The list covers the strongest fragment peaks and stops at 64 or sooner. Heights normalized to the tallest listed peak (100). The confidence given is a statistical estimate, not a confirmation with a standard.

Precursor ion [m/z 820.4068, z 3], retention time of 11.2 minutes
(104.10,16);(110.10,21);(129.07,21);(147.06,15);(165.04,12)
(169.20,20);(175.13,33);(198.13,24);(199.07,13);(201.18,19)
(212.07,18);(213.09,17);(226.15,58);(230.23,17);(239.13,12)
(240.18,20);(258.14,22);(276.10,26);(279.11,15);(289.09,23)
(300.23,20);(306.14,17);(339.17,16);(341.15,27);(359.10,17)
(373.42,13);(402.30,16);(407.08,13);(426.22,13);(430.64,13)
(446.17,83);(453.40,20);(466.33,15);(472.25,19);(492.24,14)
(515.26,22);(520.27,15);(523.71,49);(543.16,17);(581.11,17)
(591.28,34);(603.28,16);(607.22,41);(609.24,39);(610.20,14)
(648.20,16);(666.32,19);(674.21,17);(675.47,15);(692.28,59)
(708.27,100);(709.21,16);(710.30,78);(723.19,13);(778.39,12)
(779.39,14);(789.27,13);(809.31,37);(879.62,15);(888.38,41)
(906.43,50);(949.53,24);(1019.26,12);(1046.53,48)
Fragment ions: 175.13: y1, 306.14: y2, 520.27: y4, 607.22: y5, 708.27: y6, 949.53: y8, 1046.53: y9, 523.71: y9^2, 258.14: b2, 359.10: b3, 472.25: b4, 609.24: b5, 710.30: b6, 906.43: b8, 289.09: y2-17, 341.15: b3-18, 591.28: b5-18, 692.28: b6-18, 888.38: b8-18, 779.39: a7, 104.10: M immonium, 110.10: H immonium, 610.20: b5+i, 709.21: y6+i
Likeliest peptide: EQTLHTPVMM(ox)QTPQLTSTIMR (prob. 70%); EQTLHTPVM(ox)MQTPQLTSTIMR (prob. 30%)
Precursor neutral mass: 2458.199 Da

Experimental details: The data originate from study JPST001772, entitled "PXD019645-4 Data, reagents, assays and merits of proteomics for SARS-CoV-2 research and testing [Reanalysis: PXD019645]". Protease used: trypsin. For these measurements the instrument was Orbitrap Fusion Lumos. The fragment scans are low resolution (about ±0.5 m/z).